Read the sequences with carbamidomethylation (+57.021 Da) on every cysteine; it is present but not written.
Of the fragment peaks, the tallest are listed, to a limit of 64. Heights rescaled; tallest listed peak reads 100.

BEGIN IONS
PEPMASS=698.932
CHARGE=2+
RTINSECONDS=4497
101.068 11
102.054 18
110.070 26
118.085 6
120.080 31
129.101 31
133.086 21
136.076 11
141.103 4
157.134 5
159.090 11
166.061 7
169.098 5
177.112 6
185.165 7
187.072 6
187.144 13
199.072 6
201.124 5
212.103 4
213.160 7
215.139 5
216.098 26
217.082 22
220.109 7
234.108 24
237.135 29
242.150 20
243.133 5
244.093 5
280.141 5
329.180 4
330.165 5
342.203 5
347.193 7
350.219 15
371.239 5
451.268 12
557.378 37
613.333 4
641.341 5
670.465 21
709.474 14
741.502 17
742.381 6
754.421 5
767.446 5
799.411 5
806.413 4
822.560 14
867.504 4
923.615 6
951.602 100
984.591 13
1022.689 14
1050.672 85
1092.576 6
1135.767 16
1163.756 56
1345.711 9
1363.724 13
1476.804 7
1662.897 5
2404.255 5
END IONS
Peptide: AAILRAILEVLQS
ID confidence: strong
PTMs: none
Calculated mass: 1395.8449 Da
Intensity explained: 43%
Organism: Homo sapiens
Observed mass: 1395.849 Da
Residues whose order the peaks leave open: A1-I7, Q12-S13
Peak assignments: immonium E 102.05, y2-H2O 216.10, y2-NH3 217.08, y2 234.11, y3-H2O 329.18, y3-NH3 330.17, internal-LEV 342.20, y3 347.19, b7 709.47, b8 822.56, b9 951.60, b10 1050.67, a11 1135.77, b11 1163.76

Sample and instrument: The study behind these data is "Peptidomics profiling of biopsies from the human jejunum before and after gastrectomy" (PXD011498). The specimen is from Homo sapiens. The sample: material: jejunum biopsy tissue; extract: peptides, guanidine HCl homogenate, acetonitrile precipitation, HLB solid phase extraction, reduced and alkylated. There was no protease digestion in this experiment. The measurements were made on Q Exactive.